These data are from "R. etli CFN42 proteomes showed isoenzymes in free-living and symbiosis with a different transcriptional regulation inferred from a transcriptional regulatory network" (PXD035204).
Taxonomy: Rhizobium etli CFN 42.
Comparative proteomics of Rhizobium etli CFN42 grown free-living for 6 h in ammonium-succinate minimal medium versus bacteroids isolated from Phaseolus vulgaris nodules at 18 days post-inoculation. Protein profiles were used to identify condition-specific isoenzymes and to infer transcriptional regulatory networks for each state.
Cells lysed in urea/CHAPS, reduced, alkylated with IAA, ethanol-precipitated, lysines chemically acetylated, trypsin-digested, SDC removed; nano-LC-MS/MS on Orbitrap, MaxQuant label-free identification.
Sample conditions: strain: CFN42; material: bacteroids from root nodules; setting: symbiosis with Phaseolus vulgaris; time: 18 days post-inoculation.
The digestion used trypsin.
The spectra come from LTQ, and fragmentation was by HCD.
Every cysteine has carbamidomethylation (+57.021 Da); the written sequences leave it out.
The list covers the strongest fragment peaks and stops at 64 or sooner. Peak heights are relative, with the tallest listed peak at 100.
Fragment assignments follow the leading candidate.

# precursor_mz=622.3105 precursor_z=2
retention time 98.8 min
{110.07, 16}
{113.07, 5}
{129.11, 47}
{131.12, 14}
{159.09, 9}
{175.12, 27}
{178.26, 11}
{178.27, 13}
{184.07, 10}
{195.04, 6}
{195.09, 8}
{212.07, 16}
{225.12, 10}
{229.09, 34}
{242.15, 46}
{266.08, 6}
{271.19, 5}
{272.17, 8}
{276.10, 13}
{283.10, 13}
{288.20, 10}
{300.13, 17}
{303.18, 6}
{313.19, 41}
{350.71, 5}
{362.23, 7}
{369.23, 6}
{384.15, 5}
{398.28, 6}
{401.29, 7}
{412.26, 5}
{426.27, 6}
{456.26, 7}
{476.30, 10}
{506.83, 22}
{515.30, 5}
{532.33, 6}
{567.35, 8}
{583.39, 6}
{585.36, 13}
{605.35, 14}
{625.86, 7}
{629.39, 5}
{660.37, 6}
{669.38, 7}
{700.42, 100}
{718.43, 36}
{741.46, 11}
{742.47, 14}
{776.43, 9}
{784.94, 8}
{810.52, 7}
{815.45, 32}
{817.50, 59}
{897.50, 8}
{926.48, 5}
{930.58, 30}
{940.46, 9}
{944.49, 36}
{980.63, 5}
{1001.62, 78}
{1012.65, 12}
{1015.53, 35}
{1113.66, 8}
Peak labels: y6 (700.42), y8 (944.49), y9 (1015.53), b2 (229.09), y7 (815.45), y1 (175.12), b3 (300.13), b2-NH3 (212.07), b3-NH3 (283.10), y2 (288.20), y3 (401.29), y4 (532.33), y8-H2O (926.48), y6++ (350.71), y4-NH3 (515.30)
Peptide matches:
1) NNAEDPAMLLR (secure, 99%)
Modifications: none
Formula: C51H86N16O18S
Monoisotopic mass: 1242.6027 Da
Explained intensity: 33%
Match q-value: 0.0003
Protein: beta-mannosidase (manB3, Q2K2Z5)
Residues: 219-229
Organism: Rhizobium etli
Residues the ladder does not order: P6-A7